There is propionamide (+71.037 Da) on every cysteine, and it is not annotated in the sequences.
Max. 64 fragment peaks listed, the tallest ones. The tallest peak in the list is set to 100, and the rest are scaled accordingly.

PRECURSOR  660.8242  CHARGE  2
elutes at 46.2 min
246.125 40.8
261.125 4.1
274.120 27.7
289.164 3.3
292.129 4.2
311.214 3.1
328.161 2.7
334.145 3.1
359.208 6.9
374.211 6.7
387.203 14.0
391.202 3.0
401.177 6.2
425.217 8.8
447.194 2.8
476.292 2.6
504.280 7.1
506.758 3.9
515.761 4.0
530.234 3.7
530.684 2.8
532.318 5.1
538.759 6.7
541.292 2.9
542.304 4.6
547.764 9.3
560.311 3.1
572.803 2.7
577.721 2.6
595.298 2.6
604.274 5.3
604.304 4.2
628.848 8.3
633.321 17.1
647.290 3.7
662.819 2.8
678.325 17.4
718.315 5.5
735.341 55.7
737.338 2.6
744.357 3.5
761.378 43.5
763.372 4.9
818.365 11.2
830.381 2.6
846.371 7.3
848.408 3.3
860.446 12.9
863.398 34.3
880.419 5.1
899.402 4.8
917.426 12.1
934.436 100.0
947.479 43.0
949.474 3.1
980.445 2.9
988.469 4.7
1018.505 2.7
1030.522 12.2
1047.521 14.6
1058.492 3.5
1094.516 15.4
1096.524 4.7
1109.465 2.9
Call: MAALAQEDGWTK
Probability correct: 99%
Mods: none; Precursor error: +12.0 ppm; Intensity explained: 47%; Bond coverage: 6 of 11; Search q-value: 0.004; Species: Homo sapiens; Measured neutral mass: 1319.634 Da; Termini: one end was not made by the enzyme; Order not fixed by the main ion series: E7-D8, G9-K12
Peak identities:
a3	246.125
b3	274.120
b4	387.203
y9-NH3++	515.761
y11++	595.298
y6-NH3	718.315
y6	735.341
b8	830.381
y7-NH3	846.371
y7	863.398
y8-NH3	917.426
y8	934.436
y9	1047.521

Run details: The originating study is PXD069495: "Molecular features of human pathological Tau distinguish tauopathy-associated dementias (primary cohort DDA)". Sample organism: Homo sapiens. Experimental condition: material: cerebral cortex; clinical group: chronic traumatic encephalopathy; extract: sarkosyl-insoluble fraction. The proteins were cleaved with trypsin. For these measurements the instrument was timsTOF Pro.